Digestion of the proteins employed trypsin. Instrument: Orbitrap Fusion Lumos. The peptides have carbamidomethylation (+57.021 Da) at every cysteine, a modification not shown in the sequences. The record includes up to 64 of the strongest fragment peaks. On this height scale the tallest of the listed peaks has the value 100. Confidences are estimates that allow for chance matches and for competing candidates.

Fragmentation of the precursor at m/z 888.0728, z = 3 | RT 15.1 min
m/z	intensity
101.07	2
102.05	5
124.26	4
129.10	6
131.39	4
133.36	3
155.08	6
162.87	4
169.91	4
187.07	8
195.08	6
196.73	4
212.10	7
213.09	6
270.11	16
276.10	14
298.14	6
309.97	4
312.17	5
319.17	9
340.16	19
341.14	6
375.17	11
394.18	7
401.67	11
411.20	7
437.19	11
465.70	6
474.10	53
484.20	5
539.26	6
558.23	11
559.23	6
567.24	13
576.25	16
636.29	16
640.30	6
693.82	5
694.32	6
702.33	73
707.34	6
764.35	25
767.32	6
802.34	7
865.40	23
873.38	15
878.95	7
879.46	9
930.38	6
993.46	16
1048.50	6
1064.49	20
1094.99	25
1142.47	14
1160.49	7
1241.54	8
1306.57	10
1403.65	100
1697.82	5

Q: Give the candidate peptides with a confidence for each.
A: M(ox)QVSNPEAGETVPGGQAQTGASTESGR (confidence 99%)

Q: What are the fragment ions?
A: 101.07 is imm Q, 102.05 is imm E, 155.08 is PG internal, 187.07 is GE internal, 212.10 is b2-64, 276.10 is b2, 298.14 is PEA internal, 319.17 is y3, 340.16 is PGGQ internal, 341.14 is NPE internal, 375.17 is b3, 411.20 is PGGQA internal, 484.20 is PEAGE internal, 539.26 is PGGQAQ internal, 558.23 is b5-18, 576.25 is b5, 636.29 is y6, 693.82 is y15-17(2+), 702.33 is y15(2+), 764.35 is y8, 802.34 is b7, 865.40 is y9, 873.38 is b8, 993.46 is y10, 1064.49 is y11, 1142.47 is b11-18, 1160.49 is b11, 1241.54 is b12-18, 1306.57 is y14, 1403.65 is y15

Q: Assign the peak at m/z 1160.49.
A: That peak, m/z 1160.49, is b11: the first 11 residues (MQVSNPEAGET), charge 1+.

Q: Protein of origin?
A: Cornulin (CRNN, Q9UBG3), residues 388 to 414.

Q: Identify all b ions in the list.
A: b2, b3, b5, b7, b8 and b11.